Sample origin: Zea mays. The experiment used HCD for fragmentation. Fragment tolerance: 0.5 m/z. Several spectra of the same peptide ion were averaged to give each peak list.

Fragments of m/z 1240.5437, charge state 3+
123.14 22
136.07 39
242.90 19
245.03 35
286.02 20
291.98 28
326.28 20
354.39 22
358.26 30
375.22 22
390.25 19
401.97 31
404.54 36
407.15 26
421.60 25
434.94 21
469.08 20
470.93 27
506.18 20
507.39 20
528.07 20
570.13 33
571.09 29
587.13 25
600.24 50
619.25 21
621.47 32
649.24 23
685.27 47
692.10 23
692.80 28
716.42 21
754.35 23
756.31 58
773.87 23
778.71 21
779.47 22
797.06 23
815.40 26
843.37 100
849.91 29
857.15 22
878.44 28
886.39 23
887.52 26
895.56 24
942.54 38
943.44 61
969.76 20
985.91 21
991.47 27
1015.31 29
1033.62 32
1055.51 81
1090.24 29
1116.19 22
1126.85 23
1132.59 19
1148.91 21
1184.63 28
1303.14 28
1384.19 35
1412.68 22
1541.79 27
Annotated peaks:
  843.37 y7
  1055.51 y9
  756.31 y6
  685.27 y5
  136.07 Y immonium
  942.54 y8
  570.13 y4
  1033.62 b19++
  1015.31 b10
  1090.24 b20++
  1184.63 y10
  1541.79 y13
  815.40 b8
  407.15 y3
  886.39 b9
  1412.68 y12
  969.76 b18++
  528.07 b5 or y9++
Potential peptides:
- EVDPSTGEAEDDGVEDEYQLEDLEIVSADYM(+15.99)LK (confidence 90%)
PTMs: oxidation on M31 | Calculated mass: 3718.6091 Da | Share of listed intensity explained: 36%